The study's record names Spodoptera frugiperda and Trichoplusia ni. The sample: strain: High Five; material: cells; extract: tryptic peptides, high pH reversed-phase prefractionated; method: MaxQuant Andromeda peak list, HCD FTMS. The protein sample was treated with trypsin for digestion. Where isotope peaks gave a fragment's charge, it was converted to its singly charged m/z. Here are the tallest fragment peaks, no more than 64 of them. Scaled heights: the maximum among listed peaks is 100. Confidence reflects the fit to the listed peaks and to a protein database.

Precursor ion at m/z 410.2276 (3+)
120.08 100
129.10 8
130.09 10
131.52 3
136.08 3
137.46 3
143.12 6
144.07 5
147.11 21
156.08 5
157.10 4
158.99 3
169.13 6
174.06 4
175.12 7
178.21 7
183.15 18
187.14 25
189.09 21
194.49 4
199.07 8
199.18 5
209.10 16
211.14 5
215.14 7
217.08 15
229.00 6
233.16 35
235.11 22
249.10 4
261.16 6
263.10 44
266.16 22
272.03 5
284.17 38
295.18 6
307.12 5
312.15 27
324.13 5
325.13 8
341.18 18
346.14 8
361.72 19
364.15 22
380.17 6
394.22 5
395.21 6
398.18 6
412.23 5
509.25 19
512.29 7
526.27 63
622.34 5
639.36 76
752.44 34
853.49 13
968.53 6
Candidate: LFDTLINQHK
Reliability: 0.99
PTMs: none
Formula: C56H89N15O16
Theoretical neutral mass: 1227.6612 Da
Source protein: Centromere-associated protein E-like isoform X1 (LOC113507252, A0A7E5X0I2)
Location: 2325-2334
Organism: Trichoplusia ni
Measured neutral mass: 1227.661 Da
Order not fixed by the main ion series: L1-F2
Identified fragments:
m/z 120.08: immonium F
m/z 639.36: y5
m/z 526.27: y4
m/z 263.10: internal FD
m/z 284.17: y2
m/z 233.16: a2
m/z 752.44: y6
m/z 187.14: internal TL-28
m/z 364.15: internal FDT
m/z 235.11: internal FD-28
m/z 266.16: y2-18
m/z 147.11: y1
m/z 189.09: internal DT-28
m/z 509.25: y4-17
m/z 217.08: internal DT
m/z 853.49: y7
m/z 130.09: y1-17
m/z 129.10: y1-18
m/z 346.14: internal FDT-18
m/z 199.07: internal DT-18
m/z 215.14: internal TL
m/z 261.16: b2
m/z 968.53: y8
m/z 395.21: y3-17
m/z 380.17: internal NQH
m/z 412.23: y3
m/z 394.22: y3-18
m/z 622.34: y5-17